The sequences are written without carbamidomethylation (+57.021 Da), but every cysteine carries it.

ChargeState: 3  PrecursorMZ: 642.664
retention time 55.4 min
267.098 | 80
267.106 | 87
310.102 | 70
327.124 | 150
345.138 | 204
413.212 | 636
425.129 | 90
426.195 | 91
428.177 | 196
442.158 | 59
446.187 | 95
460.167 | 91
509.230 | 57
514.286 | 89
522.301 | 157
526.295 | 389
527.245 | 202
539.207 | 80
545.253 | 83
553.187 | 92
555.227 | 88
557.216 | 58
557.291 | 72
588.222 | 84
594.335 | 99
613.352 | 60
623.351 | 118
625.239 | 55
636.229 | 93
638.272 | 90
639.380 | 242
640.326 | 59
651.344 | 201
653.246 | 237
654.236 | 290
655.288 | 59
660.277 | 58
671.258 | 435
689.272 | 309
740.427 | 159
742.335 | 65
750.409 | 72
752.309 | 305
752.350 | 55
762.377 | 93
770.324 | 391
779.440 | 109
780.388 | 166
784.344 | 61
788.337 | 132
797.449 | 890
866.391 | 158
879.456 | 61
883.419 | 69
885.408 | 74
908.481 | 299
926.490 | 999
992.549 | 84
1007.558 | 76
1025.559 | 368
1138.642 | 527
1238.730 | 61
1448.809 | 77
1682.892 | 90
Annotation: 926.490 y8; 797.449 y7; 413.212 y3; 1138.642 y10; 671.258 b6-H2O; 770.324 b7-H2O; 526.295 y4; 1025.559 y9; 689.272 b6; 908.481 y8-H2O; 639.380 y5; 345.138 b3; 740.427 y6; 327.124 b3-H2O; 788.337 b7; 779.440 y7-H2O; 446.187 int. TDQT; 460.167 b4; 1682.892 y15; 267.106 int. HE; 588.222 b5; 1448.809 y13-H2O; 1007.558 y9-H2O; 883.419 b8-H2O; 442.158 b4-H2O
Candidate: DQTDQTVLVEGTIIHEK
Match confidence: confident, 99%
Calculated monoisotopic mass: 1924.9742 Da
Bond coverage: 13 of 16
Neutral mass: 1924.970 Da
Order not fixed by the main ion series: D1-Q2, H15-K17

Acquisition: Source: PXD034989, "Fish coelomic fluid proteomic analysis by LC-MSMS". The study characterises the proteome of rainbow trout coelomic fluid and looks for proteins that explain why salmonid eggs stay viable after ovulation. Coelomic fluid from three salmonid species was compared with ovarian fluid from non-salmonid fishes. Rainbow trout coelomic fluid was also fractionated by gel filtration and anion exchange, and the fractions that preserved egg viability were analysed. The protein sample was treated with trypsin for digestion. Spectra from timsTOF Pro.